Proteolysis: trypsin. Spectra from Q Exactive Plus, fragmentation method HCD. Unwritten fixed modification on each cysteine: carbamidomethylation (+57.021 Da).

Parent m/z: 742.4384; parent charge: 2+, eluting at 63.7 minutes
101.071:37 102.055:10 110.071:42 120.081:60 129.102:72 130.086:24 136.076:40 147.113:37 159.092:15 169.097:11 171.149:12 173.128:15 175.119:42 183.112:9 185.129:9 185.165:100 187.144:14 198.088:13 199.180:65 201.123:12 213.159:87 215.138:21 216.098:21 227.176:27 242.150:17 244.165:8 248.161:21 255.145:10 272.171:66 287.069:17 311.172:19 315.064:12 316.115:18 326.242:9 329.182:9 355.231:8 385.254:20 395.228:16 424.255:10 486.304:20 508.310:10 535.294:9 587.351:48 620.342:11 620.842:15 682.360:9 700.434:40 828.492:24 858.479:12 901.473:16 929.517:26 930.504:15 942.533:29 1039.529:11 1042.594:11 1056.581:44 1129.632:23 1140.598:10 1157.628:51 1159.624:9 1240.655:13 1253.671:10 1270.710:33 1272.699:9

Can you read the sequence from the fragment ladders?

Precursor (2+) at m/z 742.4384: neutral mass 1482.862 Da.

y series, read from the C-terminus, beginning at water plus a proton (19.018):
y1 147.113: +128.095 = K
y2 248.161: +101.048 = T
y3 395.228: +147.067 = F
y4 508.310: +113.082 = L/I
y ion 858.479: +350.169 = unidentified residues
y ion 929.517: +71.038 = A
y ion 1042.594: +113.077 = L/I
y ion 1129.632: +87.038 = S
Delta mass, final y ion to intact peptide (MH+): 354.24 = unidentified residues

b ions: N-terminus first, starting mass one proton (1.007):
b2 227.176: +226.169 = a mass that would fit L/I + L/I
b3 355.231: +128.055 = Q

Combined: [226.169 Da]QSLA[350.169 Da]LFTK. These steps give only the mass of each gap. Leu and Ile weigh the same, so both are written L.

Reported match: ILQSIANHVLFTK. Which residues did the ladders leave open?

226.169: IL, 226.168 by calculation
350.169: NHV, 350.170 by calculation
The peptide's calculated mass is 1482.856 Da.

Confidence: very strong
Peak assignments: 147.113 -> y1; 248.161 -> y2; 395.228 -> y3; 508.310 -> y4; 858.479 -> y7; 929.517 -> y8; 1042.594 -> y9; 1129.632 -> y10; 227.176 -> b2; 355.231 -> b3; 129.102 -> y1-H2O; 130.086 -> y1-NH3; 1240.655 -> y11-NH3; 620.342 -> y11-H2O++; 620.842 -> y11-NH3++; 424.255 -> b4-H2O; 199.180 -> a2; 311.172 -> internal-LQS-H2O; 329.182 -> internal-LQS; 101.071 -> imm(Q); 110.071 -> imm(H); 120.081 -> imm(F)